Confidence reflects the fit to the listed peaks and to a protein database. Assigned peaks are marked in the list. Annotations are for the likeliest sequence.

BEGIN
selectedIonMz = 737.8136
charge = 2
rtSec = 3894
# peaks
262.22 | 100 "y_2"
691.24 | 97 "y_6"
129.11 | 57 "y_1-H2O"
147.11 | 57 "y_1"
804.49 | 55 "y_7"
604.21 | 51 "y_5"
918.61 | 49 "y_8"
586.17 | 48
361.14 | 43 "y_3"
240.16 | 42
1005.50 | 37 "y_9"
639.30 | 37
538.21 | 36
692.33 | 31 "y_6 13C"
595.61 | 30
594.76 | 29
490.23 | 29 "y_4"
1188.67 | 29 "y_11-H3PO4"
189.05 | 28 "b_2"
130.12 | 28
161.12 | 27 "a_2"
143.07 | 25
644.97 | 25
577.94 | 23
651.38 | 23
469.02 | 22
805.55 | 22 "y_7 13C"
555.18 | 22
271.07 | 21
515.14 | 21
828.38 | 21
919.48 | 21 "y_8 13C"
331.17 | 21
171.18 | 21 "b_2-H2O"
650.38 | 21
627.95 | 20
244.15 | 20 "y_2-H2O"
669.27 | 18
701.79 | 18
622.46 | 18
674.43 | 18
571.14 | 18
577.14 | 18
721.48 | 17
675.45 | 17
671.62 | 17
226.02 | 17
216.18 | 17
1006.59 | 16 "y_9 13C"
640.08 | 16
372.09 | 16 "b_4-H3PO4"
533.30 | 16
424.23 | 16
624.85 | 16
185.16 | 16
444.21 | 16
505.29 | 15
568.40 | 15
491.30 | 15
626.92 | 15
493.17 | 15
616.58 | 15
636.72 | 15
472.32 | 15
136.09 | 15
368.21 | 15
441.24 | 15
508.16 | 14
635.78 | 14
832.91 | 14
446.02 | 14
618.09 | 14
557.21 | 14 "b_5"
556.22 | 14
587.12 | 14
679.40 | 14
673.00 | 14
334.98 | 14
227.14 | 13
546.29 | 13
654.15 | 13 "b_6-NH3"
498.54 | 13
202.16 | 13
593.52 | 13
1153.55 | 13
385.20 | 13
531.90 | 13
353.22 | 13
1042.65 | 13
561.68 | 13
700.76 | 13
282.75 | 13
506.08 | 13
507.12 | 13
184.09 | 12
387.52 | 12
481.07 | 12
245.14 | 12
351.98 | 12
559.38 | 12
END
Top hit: STS[Phospho]NSNLSNEVDK
Posterior probability: 0.65
Other possibilities: STSNS[Phospho]NLSNEVDK (confidence 0.30)
Organism: Saccharomyces cerevisiae
Precursor neutral mass: 1473.613 Da

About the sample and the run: Origin (species): Saccharomyces cerevisiae. Digestion of the proteins employed trypsin. Mass spectrometer used: Orbitrap Fusion Lumos. MS2 resolution: low (0.5 m/z tolerance).